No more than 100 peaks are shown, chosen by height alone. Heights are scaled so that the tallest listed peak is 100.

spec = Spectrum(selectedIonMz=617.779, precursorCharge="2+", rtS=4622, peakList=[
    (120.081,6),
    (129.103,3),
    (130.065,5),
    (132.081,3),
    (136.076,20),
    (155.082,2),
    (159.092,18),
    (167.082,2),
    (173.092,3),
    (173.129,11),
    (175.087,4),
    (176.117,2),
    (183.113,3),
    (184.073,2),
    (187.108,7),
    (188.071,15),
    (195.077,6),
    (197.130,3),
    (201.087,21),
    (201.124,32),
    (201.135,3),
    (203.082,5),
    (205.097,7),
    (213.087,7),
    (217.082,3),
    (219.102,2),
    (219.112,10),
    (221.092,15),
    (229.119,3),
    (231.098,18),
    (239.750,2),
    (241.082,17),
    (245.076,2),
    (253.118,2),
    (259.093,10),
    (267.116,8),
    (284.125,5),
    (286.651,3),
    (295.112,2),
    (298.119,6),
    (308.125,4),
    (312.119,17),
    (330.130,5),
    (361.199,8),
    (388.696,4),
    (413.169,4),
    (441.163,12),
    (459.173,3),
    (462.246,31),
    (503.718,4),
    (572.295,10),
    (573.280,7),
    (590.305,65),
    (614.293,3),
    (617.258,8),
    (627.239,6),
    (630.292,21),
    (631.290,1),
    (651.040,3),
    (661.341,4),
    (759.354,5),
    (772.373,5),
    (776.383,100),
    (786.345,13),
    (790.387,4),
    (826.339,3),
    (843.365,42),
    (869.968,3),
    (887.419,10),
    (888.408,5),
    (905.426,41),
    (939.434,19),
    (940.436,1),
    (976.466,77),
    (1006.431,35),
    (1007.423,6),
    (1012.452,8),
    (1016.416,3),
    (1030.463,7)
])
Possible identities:
1. EEAEWQTRW (99%)
Modified residues: none; Calculated monoisotopic mass: 1233.5415 Da; Explained intensity: 57%; Species: Homo sapiens; Order not shown by the fragments: none
Assigned peaks: immonium W = 159.092; int(EA-CO) = 173.092; int(EA) = 201.087; y1 = 205.097; a2 = 231.098; b2-H2O = 241.082; b2 = 259.093; y4-H2O(2+) = 286.651; b3-H2O = 312.119; b3 = 330.130; y2 = 361.199; y5(2+) = 388.696; b4-H2O = 441.163; b4 = 459.173; y3 = 462.246; y4-H2O = 572.295; y4-NH3 = 573.280; y4 = 590.305; b5-H2O = 627.239; y5-NH3 = 759.354; y5 = 776.383; y6-H2O = 887.419; y6-NH3 = 888.408; y6 = 905.426; y7 = 976.466; b8-H2O = 1012.452; b8 = 1030.463

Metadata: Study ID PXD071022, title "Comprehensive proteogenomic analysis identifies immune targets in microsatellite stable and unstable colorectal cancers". Sample from Homo sapiens. Sample conditions: material: primary tumor tissue (large intestine); clinical group: colorectal adenocarcinoma; extract: HLA class I peptides (W6/32 immunoprecipitation). The workflow contained no protease digestion step. Mass spectrometer: Orbitrap Ascend.